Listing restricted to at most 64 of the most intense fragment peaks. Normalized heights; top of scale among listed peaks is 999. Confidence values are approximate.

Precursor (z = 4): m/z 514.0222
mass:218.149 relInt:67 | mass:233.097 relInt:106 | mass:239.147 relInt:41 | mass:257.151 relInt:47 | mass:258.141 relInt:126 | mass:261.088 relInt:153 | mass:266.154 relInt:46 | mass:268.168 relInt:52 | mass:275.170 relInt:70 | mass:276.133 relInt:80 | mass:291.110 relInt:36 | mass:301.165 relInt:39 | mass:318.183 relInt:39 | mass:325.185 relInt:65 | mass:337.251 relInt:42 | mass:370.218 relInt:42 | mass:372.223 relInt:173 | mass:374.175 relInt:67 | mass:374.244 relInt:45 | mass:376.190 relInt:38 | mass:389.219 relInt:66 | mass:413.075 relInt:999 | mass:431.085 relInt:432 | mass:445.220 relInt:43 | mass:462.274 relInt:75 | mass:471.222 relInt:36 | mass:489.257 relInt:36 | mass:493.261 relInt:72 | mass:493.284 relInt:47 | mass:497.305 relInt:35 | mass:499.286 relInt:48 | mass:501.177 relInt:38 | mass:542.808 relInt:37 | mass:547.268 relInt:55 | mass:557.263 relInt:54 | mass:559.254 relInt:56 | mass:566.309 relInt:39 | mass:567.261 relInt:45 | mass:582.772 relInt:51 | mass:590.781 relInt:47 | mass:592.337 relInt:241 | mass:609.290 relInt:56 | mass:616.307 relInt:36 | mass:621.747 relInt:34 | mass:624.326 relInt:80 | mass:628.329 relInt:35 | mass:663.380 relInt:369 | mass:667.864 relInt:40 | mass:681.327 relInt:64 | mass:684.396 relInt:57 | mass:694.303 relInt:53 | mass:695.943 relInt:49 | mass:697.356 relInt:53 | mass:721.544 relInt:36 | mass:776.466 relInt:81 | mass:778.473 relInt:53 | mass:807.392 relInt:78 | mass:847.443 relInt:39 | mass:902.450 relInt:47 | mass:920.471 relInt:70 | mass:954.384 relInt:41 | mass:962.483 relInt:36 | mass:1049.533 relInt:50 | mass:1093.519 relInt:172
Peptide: MELLHPLGSDSPIAGFLQK
Confidence: very high, 99%
Other candidates: none
Modified residues: none; Chemical formula: C93H149N23O27S; Error: -5.7 ppm; Cleavages seen: 10 of 18; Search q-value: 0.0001; Organism: Rattus norvegicus; Precursor neutral mass: 2052.060 Da
Fragment matches:
- a2, 233.10
- y2-NH3, 258.14
- b2, 261.09
- y4 2+, 268.17
- y2, 275.17
- int(AGF), 276.13
- b3, 374.18
- int(FLQ), 389.22
- b10 2+, 547.27
- b11 2+, 590.78
- y5, 592.34
- b5, 624.33
- y6, 663.38
- y7, 776.47
- b10, 1093.52

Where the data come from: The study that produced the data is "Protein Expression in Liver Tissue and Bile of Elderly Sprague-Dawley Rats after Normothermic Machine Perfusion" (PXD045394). The material is from Rattus norvegicus. Recorded for this sample: strain: Sprague-Dawley; material: liver tissue. Digested with trypsin. Instrument | impact II.